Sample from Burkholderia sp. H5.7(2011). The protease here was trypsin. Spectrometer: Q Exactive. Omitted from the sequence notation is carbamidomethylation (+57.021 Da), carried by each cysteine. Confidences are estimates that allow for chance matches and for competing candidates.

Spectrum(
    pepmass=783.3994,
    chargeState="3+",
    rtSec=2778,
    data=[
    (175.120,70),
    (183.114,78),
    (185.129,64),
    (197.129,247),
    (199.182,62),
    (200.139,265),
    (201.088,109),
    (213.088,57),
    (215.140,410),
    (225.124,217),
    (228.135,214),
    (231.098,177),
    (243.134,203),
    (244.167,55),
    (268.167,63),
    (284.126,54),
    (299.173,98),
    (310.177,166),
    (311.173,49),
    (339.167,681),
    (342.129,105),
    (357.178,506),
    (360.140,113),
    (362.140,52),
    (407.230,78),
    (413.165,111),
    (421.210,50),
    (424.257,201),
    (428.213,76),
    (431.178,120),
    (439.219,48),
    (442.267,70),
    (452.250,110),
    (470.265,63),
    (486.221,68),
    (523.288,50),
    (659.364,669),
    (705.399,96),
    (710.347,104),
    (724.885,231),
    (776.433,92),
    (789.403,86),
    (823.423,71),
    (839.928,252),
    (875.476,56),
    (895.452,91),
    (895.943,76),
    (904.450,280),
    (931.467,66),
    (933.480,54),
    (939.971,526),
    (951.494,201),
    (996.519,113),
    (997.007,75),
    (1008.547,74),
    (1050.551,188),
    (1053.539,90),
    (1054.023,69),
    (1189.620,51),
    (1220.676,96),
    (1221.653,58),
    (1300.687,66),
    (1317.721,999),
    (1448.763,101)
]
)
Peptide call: ELNIAETEMPGLVQIRDEYK, 99%
Mods: none; Monoisotopic mass: 2347.1730 Da; Bond coverage: 14 of 19; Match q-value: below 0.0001; Residues whose order the peaks leave open: E1-L2, G11-L12, Q14-I15, R16-D17, Y19-K20
Interpreted peaks: y2 (310.177), y3 (439.219), y5 (710.347), y7 (951.494), y8 (1050.551), y10 (1220.676), y11 (1317.721), y11++ (659.364), y12 (1448.763), y12++ (724.885), y13++ (789.403), y14++ (839.928), y15++ (904.450), y16++ (939.971), y17++ (996.519), y18++ (1053.539), b2 (243.134), b3 (357.178), b4 (470.265), y3-H2O (421.210), y7-H2O (933.480), y11-NH3 (1300.687), y15-H2O++ (895.452), y15-NH3++ (895.943), y16-NH3++ (931.467), b2-H2O (225.124), b3-H2O (339.167), b4-H2O (452.250), b5-H2O (523.288), a2 (215.140), a4 (442.267), int. IA (185.129), int. LN-CO (200.139), int. AE (201.088), int. ET-H2O (213.088), int. LN (228.135), int. ET (231.098), int. PGL (268.167), int. NIA (299.173), int. ETE-H2O (342.129), int. ETE (360.140), int. TEM (362.140), int. NIAE (428.213), int. AETE (431.178)